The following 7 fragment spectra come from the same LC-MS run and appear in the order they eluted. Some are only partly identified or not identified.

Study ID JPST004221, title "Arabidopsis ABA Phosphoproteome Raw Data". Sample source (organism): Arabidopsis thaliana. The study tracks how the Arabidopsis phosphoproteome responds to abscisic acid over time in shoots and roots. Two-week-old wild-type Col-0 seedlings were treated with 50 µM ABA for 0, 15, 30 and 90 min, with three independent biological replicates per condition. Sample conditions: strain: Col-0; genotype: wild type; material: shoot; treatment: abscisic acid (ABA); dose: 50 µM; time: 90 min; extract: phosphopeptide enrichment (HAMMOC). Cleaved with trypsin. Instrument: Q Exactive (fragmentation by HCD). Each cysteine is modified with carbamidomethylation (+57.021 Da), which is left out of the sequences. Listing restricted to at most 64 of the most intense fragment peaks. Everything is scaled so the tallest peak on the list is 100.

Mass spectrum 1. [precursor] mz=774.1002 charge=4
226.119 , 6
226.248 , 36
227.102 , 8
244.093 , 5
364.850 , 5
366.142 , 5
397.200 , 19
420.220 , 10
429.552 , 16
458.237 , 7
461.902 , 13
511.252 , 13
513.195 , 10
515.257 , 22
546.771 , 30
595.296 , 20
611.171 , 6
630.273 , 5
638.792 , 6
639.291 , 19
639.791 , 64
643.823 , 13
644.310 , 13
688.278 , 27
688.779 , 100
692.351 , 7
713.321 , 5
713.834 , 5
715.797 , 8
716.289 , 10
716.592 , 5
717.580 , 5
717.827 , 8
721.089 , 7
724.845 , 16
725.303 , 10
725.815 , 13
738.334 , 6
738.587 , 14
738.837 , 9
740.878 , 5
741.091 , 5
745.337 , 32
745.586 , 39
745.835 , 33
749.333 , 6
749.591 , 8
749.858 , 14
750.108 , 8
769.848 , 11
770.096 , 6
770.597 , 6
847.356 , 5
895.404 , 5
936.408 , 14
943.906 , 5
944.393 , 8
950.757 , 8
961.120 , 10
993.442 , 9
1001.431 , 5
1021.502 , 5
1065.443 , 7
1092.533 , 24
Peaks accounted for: 226.119 y2-H2O | 227.102 y2-NH3 | 364.850 b10+++ | 397.200 b11+++ | 429.552 b12+++ | 461.902 b13+++ | 511.252 b9++ | 546.771 b10++ | 595.296 b11++ | 643.823 b12++ | 692.351 b13++ | 740.878 b14++ | 769.848 precursor-NH3++++ | 770.096 precursor-NH3++++ iso1 | 944.393 y16-NH3++ | 950.757 b25+++ | 993.442 b26+++ | 1001.431 y17++ | 1021.502 b9 | 1092.533 b10
Candidate: SPSPLHHHQAPPPPPPQSS[Phospho]FHHEQDQP
Probability: 55%
Alternatives: SPSPLHHHQAPPPPPPQS[Phospho]SFHHEQDQP 35%

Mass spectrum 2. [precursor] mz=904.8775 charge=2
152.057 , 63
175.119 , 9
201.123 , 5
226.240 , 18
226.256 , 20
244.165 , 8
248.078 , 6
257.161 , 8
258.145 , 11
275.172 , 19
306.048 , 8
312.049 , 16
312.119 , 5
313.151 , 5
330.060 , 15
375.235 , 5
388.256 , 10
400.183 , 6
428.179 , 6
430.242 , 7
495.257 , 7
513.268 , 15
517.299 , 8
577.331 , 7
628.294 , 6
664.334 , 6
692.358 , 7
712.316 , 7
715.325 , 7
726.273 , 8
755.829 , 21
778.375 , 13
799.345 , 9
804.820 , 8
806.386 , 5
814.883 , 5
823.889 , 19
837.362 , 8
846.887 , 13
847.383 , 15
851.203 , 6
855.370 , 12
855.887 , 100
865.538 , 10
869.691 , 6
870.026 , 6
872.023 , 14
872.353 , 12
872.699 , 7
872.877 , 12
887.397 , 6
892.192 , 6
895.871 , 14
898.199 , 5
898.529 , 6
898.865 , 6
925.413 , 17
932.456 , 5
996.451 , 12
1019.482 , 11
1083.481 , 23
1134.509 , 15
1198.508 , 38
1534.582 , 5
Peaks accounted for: 201.123 b2 | 257.161 y2-H2O | 258.145 y2-NH3 | 275.172 y2 | 388.256 y3 | 513.268 b6-H3PO4 | 517.299 y4 | 628.294 b7-H3PO4 | 664.334 y5 | 712.316 y13-H3PO4++ | 715.325 b8-H3PO4 | 726.273 b7 | 755.829 y14-H3PO4++ | 778.375 y6 | 799.345 y15-H3PO4++ | 804.820 y14++ | 855.887 precursor-H3PO4++ | 872.877 precursor-CH4SO++ | 895.871 precursor-H2O++ | 925.413 y7 | 932.456 y8-CH4SO | 996.451 y8 | 1019.482 y9-CH4SO | 1083.481 y9 | 1134.509 y10-CH4SO | 1198.508 y10 | 1534.582 b14
Candidate: LSSGS[Phospho]VDSAM[Oxidation]NM[Oxidation]EIQK
Probability: 85%
Alternatives: LSS[Phospho]GSVDSAM[Oxidation]NM[Oxidation]EIQK 15%
Mass error: +1.9 ppm

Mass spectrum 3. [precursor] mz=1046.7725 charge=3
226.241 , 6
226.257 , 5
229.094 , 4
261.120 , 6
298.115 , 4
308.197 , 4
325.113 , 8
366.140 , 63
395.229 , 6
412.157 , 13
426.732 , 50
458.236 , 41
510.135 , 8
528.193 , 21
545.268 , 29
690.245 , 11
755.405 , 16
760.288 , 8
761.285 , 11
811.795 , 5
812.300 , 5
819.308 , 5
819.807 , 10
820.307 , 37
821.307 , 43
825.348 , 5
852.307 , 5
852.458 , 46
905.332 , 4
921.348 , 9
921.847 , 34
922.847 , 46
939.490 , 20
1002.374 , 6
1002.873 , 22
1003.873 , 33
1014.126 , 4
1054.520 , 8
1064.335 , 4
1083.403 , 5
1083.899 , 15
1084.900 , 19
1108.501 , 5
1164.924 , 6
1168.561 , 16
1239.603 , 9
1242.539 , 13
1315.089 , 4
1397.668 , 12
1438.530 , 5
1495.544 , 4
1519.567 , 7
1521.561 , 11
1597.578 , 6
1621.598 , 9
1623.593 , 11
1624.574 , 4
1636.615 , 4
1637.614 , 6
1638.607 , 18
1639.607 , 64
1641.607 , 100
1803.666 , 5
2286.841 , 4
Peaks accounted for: 229.094 b2 | 298.115 b3-H3PO4 | 308.197 int PPL | 395.229 int SPPL | 412.157 b4-H3PO4 | 426.732 y8++ | 458.236 y4 | 510.135 b4 | 545.268 y5 | 755.405 y7 | 825.348 b8-H3PO4 | 852.458 y8 | 939.490 y9 | 1054.520 y10 | 1108.501 y26++ | 1168.561 y11 | 1239.603 y12 | 1315.089 y30++ | 1397.668 y14 | 2286.841 b26
Candidate: NNS[Phospho]NPNTTGGGGGGGSSSSAGTANDSPPLSPADR
Probability: 85%
Mass error: +1.2 ppm; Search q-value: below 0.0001

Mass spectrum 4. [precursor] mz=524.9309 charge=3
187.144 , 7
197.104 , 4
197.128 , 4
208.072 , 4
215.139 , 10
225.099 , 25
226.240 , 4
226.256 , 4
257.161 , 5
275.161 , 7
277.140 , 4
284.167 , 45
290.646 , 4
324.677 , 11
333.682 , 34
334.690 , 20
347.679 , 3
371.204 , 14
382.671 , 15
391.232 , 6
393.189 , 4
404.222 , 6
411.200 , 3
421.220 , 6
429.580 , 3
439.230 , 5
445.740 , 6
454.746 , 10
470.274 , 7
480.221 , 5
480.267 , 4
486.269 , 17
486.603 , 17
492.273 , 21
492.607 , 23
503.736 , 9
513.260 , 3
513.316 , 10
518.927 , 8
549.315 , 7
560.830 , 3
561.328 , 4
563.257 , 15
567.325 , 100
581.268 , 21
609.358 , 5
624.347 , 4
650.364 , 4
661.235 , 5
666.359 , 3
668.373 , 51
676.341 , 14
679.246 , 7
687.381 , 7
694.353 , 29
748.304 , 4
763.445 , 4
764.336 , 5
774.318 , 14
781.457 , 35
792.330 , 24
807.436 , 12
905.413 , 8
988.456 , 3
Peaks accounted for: 187.144 int TI-CO | 197.104 a2 | 197.128 int PV | 215.139 int TI | 225.099 b2 | 275.161 y5-H2O++ | 334.690 y6++ | 347.679 b7-H3PO4++ | 371.204 y3 | 391.232 y7++ | 393.189 b4-H2O | 404.222 b8-H3PO4++ | 411.200 b4 | 421.220 int PVSH | 454.746 b9-H3PO4++ | 470.274 y4 | 480.221 b5-H3PO4 | 492.273 precursor-H3PO4+++ | 492.607 precursor-H3PO4+++ iso1 | 503.736 b9++ | 518.927 precursor-H2O+++ | 549.315 y5-H2O | 567.325 y5 | 581.268 b6-H3PO4 | 650.364 y6-H2O | 661.235 b6-H2O | 668.373 y6 | 679.246 b6 | 694.353 b7-H3PO4 | 763.445 y7-H2O | 764.336 a7 | 774.318 b7-H2O | 781.457 y7 | 792.330 b7 | 807.436 b8-H3PO4 | 905.413 b8 | 988.456 b9-H2O
Candidate: SHSVS[Phospho]TILTPVSHK
Probability: 75%
Alternatives: SHS[Phospho]VSTILTPVSHK 25%

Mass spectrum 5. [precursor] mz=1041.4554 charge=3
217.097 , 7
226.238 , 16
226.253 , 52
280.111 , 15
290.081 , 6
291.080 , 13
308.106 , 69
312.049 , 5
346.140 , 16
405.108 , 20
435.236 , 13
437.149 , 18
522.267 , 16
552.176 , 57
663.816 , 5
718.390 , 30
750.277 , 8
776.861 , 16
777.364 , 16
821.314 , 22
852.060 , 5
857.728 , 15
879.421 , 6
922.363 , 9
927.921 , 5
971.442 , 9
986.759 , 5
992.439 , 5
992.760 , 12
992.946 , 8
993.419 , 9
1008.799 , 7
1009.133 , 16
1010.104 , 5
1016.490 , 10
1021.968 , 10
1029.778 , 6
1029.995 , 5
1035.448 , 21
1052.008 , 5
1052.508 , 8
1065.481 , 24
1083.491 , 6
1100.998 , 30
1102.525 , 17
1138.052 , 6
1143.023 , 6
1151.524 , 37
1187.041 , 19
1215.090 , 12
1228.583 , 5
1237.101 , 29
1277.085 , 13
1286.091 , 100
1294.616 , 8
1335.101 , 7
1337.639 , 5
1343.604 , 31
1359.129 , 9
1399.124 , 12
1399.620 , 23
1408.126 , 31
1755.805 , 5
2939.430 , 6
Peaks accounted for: 280.111 a2 | 290.081 int CE | 308.106 b2 | 405.108 int CED | 435.236 y3 | 437.149 b3 | 522.267 y4 | 552.176 b4 | 663.816 y11++ | 718.390 y6 | 750.277 b6 | 776.861 y13++ | 777.364 y13++ iso1 | 821.314 b7 | 922.363 b8 | 927.921 y16++ | 971.442 y17++ | 1008.799 precursor-H3PO4+++ | 1009.133 precursor-H3PO4+++ iso1 | 1016.490 y19-H3PO4++ | 1021.968 y18++ | 1035.448 precursor-H2O+++ | 1052.008 y20-H3PO4++ | 1052.508 y20-H3PO4++ iso1 | 1065.481 y19++ | 1083.491 y9 | 1100.998 y20++ | 1102.525 y21-H3PO4++ | 1138.052 y22-H3PO4++ | 1151.524 y21++ | 1187.041 y22++ | 1237.101 y24-H3PO4++ | 1277.085 y24-H2O++ | 1286.091 y24++ | 1294.616 y25-H3PO4++ | 1335.101 y25-NH3++ | 1343.604 y25++ | 1359.129 y26-H3PO4++ | 1399.124 y26-H2O++ | 1399.620 y26-NH3++ | 1408.126 y26++
Candidate: FCEDPTATASTSSSQPESRPTS[Phospho]PVSPYR
Probability: 90%
Alternatives: FCEDPTATASTSSSQPESRPT[Phospho]SPVSPYR 5%
Mass error: +3.5 ppm

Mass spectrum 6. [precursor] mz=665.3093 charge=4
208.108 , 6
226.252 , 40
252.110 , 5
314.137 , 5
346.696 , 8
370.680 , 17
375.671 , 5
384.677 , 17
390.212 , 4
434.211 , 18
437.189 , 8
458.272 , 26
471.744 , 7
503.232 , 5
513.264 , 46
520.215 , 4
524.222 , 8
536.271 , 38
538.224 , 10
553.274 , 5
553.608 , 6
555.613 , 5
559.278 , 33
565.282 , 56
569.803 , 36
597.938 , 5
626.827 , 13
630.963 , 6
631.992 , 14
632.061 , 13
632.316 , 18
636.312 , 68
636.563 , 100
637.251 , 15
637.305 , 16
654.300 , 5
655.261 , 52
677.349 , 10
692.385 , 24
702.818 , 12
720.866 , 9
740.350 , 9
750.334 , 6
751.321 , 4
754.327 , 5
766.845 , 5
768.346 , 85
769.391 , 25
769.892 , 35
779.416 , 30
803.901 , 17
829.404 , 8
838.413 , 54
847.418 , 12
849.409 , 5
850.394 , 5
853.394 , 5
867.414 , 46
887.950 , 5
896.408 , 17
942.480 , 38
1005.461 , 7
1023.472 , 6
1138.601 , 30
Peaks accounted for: 252.110 b3 | 346.696 y6++ | 375.671 b8-H2O++ | 384.677 b8++ | 390.212 y7++ | 434.211 b9++ | 437.189 b5 | 458.272 y4 | 471.744 y8++ | 513.264 y14+++ | 524.222 b6 | 569.803 y10++ | 597.938 y16+++ | 626.827 y11++ | 630.963 y17+++ | 637.251 b7-H2O | 655.261 b7 | 677.349 y12++ | 692.385 y6 | 720.866 y13++ | 740.350 a8 | 750.334 b8-H2O | 751.321 b8-NH3 | 768.346 b8 | 769.391 y14++ | 769.892 y14++ iso1 | 779.416 y7 | 803.901 y15-H3PO4++ | 847.418 y16-H3PO4++ | 849.409 b9-H2O | 850.394 b9-NH3 | 867.414 b9 | 896.408 y16++ | 942.480 y8 | 1023.472 b11-H3PO4 | 1138.601 y10
Candidate: GGHNASMIVSS[Phospho]PSTNPVYSPHPSVR
Probability: 98%
Mass error: +0.9 ppm; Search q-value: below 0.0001

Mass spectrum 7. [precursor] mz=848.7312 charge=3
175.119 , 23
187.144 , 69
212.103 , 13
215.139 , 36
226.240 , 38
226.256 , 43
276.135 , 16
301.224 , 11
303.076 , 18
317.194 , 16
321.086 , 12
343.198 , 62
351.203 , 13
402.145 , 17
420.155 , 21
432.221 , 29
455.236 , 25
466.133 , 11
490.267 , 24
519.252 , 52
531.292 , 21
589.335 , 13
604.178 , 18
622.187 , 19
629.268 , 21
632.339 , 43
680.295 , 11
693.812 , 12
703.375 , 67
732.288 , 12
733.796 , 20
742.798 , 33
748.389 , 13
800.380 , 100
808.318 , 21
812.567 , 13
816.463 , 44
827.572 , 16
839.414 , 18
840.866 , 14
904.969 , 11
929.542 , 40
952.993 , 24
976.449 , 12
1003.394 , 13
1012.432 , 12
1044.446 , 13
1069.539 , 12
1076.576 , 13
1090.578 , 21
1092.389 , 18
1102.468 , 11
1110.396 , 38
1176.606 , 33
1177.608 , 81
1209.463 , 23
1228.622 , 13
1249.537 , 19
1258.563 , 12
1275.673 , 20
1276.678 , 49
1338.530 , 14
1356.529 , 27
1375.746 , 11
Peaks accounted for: 432.221 y4 | 466.133 b4 | 519.252 y5 | 622.187 b6-H2O | 632.339 y6 | 703.375 y7 | 816.463 y8 | 929.542 y9 | 952.993 y18++ | 1044.446 b10 | 1076.576 y10
Candidate: S[Phospho]PNSSSPPPISSSYM[Oxidation]LLALSGNNK
Probability: 75%
Alternatives: SPNS[Phospho]SSPPPISSSYM[Oxidation]LLALSGNNK 10%